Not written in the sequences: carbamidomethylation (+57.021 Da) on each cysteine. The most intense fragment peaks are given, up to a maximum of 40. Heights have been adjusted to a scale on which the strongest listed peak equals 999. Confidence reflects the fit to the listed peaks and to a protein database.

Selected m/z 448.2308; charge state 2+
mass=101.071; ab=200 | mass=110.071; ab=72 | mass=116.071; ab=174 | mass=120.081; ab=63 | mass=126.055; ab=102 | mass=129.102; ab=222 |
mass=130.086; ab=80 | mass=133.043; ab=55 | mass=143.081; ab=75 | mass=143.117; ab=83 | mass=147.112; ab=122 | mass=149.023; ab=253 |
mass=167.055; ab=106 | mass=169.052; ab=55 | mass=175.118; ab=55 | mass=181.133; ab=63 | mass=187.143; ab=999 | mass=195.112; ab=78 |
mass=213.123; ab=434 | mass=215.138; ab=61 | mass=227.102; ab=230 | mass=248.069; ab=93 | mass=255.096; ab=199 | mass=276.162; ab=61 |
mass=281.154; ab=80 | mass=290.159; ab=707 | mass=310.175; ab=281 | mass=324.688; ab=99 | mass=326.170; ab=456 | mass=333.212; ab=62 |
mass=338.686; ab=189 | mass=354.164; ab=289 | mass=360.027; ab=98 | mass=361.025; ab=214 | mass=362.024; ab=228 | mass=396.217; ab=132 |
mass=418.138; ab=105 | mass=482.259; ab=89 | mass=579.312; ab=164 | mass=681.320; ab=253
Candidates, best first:
1. TLSCTSVK, 90%
Modified residues: only the fixed ones
Molecular formula: C36H66N10O14S
Theoretical neutral mass: 894.4481 Da
Error: -1.1 ppm
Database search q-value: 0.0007
Protein: Resistin-like gamma (Retnlg, G3V686)
Location: 52-59
Organism: Rattus norvegicus
Residues whose order the peaks leave open: T1-L2, S3-T5, S6-V7
Ion assignments:
- 187.143: a2
- 681.320: y6
- 129.102: y1-18
- 147.112: y1
- 130.086: y1-17
- 333.212: y3
- 215.138: b2
- 133.043: imm(C(cam))

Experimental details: The origin of the sample is Rattus norvegicus. Sample details: method: nanoLC-MS/MS, data-dependent acquisition, label-free. Digestion: trypsin.